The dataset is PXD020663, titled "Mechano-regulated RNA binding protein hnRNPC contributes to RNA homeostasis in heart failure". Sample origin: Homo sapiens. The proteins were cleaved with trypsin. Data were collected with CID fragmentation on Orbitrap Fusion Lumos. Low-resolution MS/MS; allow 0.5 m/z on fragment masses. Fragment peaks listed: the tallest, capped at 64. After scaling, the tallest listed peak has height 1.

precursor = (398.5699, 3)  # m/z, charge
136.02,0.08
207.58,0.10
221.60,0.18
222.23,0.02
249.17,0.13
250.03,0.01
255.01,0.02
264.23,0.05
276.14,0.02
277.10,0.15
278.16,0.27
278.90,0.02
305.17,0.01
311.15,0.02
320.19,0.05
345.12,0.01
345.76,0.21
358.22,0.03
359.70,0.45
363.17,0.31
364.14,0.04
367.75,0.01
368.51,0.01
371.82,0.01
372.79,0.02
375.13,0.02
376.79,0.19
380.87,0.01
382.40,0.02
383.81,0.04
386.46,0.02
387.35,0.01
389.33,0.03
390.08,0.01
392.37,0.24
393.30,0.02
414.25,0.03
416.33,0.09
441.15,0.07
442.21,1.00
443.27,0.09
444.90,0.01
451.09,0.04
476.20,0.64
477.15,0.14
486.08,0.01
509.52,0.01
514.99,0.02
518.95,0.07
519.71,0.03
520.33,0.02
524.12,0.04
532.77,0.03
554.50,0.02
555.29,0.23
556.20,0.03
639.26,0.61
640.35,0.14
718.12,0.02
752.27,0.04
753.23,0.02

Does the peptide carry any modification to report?
Yep: a TMTpro tag on the N-terminus.

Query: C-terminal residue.
Arginine, symbol R.

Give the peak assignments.
363.17: y3+ +STR
476.20: y4+ +L
639.26: y5+ +Y
320.19: y5++
752.27: y6+ +I
376.79: y6++
442.21: b1+ +[+304.2071]-H
221.60: b1++
555.29: b2+ +I
278.16: b2++
359.70: b3++ +Y
416.33: b4++ +L
414.25: a1+
136.02: immonium Y
364.14: y3+ isotope
443.27: b1+ isotope
477.15: y4+ isotope
556.20: b2+ isotope
640.35: y5+ isotope
753.23: y6+ isotope

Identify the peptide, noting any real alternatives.
[+304.2071]-HIYLSTR
How sure: 0.98

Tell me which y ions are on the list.
y3, y4, y5 and y6.

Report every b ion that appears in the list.
b1, b2, b3 and b4.

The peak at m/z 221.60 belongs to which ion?
What appears at m/z 221.60 is b1++, namely the first residue (H), charge 2+.